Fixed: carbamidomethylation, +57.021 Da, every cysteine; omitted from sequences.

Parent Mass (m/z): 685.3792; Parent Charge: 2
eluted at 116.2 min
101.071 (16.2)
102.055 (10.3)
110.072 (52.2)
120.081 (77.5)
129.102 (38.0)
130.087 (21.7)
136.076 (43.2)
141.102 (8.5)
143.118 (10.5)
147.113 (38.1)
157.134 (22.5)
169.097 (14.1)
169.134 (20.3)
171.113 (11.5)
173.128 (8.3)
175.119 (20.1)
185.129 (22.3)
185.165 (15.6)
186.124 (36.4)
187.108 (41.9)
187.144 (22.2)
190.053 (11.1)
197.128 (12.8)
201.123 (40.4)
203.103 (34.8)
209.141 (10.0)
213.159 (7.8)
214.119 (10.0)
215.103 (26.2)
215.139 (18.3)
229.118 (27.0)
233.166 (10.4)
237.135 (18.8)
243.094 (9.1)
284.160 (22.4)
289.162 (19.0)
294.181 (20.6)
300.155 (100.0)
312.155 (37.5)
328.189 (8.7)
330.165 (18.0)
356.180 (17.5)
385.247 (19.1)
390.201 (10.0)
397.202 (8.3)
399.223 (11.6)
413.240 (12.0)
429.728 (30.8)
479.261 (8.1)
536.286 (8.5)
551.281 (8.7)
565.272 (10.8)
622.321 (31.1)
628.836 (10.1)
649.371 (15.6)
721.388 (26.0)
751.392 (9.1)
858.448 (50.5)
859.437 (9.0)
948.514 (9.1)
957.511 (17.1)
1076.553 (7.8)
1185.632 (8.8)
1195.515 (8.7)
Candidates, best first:
#1 IADLVHVAEQFK (confidence 99%)
Elemental formula: C63H100N16O18
Theoretical neutral mass: 1368.7402 Da
Precursor error: +2.7 ppm
Bonds covered: 11 of 11
Source protein: Nuclear pore protein (npp-13, Q9BKT9)
Position in protein: 630-641
Precursor neutral mass: 1368.744 Da
Peak labels: 101.071 -> imm(Q) | 102.055 -> imm(E) | 110.072 -> imm(H) | 120.081 -> imm(F) | 129.102 -> y1-H2O | 130.087 -> y1-NH3 | 143.118 -> int(VA-CO) | 147.113 -> y1 | 157.134 -> a2 | 171.113 -> int(VA) | 185.129 -> b2 | 185.165 -> int(LV-CO) | 201.123 -> int(DL-CO) | 209.141 -> int(VH-CO) | 213.159 -> int(LV) | 229.118 -> int(DL) | 237.135 -> int(VH) | 294.181 -> y2 | 300.155 -> b3 | 328.189 -> int(DLV) | 385.247 -> a4 | 399.223 -> int(ADLV) | 413.240 -> b4 | 429.728 -> y7++ | 479.261 -> y8++ | 551.281 -> y4 | 622.321 -> y5 | 628.836 -> y11++ | 649.371 -> b6 | 721.388 -> y6 | 858.448 -> y7 | 948.514 -> b9 | 957.511 -> y8 | 1185.632 -> y10

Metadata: The study's record names Caenorhabditis elegans and Homo sapiens. Protease: trypsin. Instrument used: Q Exactive HF. Fragmentation used: HCD.